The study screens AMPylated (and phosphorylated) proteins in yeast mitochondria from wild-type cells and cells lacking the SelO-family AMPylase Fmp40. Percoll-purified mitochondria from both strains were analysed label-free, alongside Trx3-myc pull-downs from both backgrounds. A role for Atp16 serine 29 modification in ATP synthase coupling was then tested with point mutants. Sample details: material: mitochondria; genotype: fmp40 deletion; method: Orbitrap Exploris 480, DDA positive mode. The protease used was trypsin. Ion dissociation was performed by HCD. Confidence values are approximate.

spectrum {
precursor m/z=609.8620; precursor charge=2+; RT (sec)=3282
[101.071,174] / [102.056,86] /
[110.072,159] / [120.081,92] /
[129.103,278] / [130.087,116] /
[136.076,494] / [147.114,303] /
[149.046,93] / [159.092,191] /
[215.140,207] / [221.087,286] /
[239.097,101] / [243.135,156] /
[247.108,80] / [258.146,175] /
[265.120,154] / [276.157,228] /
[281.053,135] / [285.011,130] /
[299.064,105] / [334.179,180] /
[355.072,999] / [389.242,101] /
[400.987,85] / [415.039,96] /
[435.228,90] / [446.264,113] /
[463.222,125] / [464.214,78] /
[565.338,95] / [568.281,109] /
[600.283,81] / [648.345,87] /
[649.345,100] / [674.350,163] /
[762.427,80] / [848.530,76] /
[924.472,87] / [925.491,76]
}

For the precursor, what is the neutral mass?
1217.709 Da, the result of (m/z minus 1.00728) times 2.

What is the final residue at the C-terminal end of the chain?
That is lysine (K).

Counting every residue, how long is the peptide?
Residues: 11.

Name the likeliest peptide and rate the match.
LEQALVAYALK
Confidence in the match: 99%

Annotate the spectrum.
y1 = 147.11, y5 = 565.34, y8 = 848.53, b2 = 243.14, y1-H2O = 129.10, y1-NH3 = 130.09, a2 = 215.14, int. VAY = 334.18, immonium Q = 101.07, immonium E = 102.06, immonium Y = 136.08